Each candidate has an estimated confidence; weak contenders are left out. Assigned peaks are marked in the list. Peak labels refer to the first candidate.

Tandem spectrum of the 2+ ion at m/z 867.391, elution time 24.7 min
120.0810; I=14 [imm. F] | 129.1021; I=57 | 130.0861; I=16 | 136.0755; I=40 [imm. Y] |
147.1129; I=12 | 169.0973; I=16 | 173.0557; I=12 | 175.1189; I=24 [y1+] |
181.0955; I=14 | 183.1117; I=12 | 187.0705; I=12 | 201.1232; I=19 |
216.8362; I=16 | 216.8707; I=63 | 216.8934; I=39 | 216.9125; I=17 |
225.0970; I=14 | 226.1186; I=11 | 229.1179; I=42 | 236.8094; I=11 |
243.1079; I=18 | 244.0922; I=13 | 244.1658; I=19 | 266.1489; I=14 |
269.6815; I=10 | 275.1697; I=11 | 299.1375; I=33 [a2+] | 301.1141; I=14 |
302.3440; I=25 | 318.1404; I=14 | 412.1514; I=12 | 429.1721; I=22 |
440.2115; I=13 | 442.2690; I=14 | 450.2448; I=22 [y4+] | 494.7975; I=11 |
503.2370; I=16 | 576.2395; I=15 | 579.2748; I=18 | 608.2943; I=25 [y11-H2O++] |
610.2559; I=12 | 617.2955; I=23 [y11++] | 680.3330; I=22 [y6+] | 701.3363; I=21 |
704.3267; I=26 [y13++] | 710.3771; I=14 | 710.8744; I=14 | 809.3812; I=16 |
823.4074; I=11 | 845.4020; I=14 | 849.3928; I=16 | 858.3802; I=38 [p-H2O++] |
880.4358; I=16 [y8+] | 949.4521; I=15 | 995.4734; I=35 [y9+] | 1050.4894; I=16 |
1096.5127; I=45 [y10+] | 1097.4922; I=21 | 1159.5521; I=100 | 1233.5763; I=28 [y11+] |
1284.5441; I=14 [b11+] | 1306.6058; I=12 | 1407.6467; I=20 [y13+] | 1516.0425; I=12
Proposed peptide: YYSSHTDTVTEGAFR
Estimated probability: 0.99
Modified residues: none | Theoretical neutral mass: 1732.7693 Da | Bond coverage: 8 of 14 | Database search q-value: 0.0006 | Residues the ladder does not order: T8-V9, T10-E11, G12-F14

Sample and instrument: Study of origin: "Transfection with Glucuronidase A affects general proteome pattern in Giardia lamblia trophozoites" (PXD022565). In terms of species, the sample is from Giardia duodenalis assemblage B. Conditions of this sample: strain: WBC6; material: trophozoites; genotype: wild type (untransfected); medium: modified TYI-S-33. Proteins were cut into peptides with trypsin. Spectra were recorded on Q Exactive HF using HCD fragmentation.